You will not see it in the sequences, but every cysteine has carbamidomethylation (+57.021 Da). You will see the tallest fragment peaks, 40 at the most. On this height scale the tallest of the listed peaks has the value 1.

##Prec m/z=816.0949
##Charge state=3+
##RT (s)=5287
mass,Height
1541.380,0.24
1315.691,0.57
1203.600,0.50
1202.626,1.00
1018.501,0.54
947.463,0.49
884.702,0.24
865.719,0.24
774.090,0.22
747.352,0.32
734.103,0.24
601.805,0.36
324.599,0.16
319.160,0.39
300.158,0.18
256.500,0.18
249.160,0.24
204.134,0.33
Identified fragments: 204.134 is y2 +GK | 319.160 is y3 +N[Deamidated] | 747.352 is y7 | 947.463 is y9 +SI | 1018.501 is y10 +A | 300.158 is b3 +LAD | 601.805 is b10 2+ | 1315.691 is b11 +I
Putative peptide: LADLFERDLEILASIEALDN[Deamidated]GK
Confidence: highly likely
Mods: deamidation on N20; Precursor mass error: -0.4 ppm; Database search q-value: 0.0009

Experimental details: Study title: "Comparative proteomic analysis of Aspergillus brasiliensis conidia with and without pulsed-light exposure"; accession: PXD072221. Sample from Aspergillus brasiliensis CBS 101740. The sample: strain: CBS 101740; material: conidia; treatment: pulsed light; dose: 1.24 J/cm2. The peptides come from proteins digested with trypsin. The experiment used Q Exactive HF as its mass spectrometer.